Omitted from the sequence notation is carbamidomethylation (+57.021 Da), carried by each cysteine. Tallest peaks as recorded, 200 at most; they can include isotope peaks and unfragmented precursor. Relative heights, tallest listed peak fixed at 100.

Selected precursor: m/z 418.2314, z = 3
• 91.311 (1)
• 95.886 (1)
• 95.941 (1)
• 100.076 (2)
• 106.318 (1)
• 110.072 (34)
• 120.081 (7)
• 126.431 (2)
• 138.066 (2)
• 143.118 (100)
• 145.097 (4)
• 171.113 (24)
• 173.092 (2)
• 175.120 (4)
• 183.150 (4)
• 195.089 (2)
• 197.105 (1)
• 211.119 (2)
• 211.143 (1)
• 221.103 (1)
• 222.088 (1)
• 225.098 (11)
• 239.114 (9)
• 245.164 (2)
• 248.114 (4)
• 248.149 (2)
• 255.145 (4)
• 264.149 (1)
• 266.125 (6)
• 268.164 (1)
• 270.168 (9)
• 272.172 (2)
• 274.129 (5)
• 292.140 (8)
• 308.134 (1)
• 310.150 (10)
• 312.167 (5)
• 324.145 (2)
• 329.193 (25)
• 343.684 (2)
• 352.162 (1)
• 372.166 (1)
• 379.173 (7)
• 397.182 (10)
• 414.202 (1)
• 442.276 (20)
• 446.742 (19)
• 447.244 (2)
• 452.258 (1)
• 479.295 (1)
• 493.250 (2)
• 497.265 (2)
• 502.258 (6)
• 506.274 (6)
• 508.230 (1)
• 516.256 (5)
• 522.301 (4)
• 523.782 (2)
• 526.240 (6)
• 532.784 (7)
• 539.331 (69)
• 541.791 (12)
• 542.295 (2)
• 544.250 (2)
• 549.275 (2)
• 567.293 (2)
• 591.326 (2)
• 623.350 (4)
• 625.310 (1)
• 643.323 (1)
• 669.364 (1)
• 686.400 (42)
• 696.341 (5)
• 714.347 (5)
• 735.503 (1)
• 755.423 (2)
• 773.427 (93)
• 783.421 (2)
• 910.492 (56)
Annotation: 175.120 [y_1 +R]; 272.172 [y_2 +P]; 329.193 [y_3 +G]; 442.276 [y_4 +L]; 539.331 [y_5 +P]; 270.168 [y_5²⁺]; 686.400 [y_6 +F]; 773.427 [y_7 +S]; 910.492 [y_8 +H]; 506.274 [y_9²⁺ +T]; 541.791 [y_10²⁺ +A]; 591.326 [y_11²⁺ +V]; 171.113 [b_2 +AV]; 567.293 [b_6]; 255.145 [y_2-NH3]; 312.167 [y_3-NH3]; 522.301 [y_5-NH3]; 755.423 [y_7-H2O]; 446.742 [y_8-H2O²⁺]; 497.265 [y_9-H2O²⁺]; 532.784 [y_10-H2O²⁺]; 549.275 [b_6-H2O]; 696.341 [b_7-H2O]; 143.118 [a_2]; 145.097 [int AT-CO]; 173.092 [int AT]; 183.150 [int PL-CO]; 197.105 [int HS-CO]; 211.119 [int TH-CO]; 211.143 [int PL]; 221.103 [int TH-H2O]; 225.098 [int HS]; 239.114 [int TH]; 268.164 [int PLG]; 292.140 [int ATH-H2O]; 310.150 [int ATH]; 372.166 [int HSF]; 397.182 [int ATHS]; 110.072 [imm(H)]; 120.081 [imm(F)]; 447.244 [y_8-H2O²⁺ isotope]; 542.295 [y_10²⁺ isotope]
Leading candidate: AVATHSFPLGPR, near certain
Molecular formula: C57H89N17O15; Theoretical neutral mass: 1251.6724 Da; Matched intensity: 88%; Cleavages seen: 11 of 11; Protein match: Eukaryotic translation initiation factor 2A (SMACR_06419, A0A8S8ZIL4); Position in protein: 308-319; Species: Sordaria macrospora; Residues the ladder does not order: none

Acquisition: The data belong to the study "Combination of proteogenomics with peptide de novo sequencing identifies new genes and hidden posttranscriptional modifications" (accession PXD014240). The sample was taken from Sordaria macrospora. The sample: strain: R19027 (wild type); genotype: wild type; genome: PRJNA391581; material: mycelium; time: 7 days; medium: BMM liquid medium; method: trypsin digestion, pH 8. The proteins were cleaved with trypsin.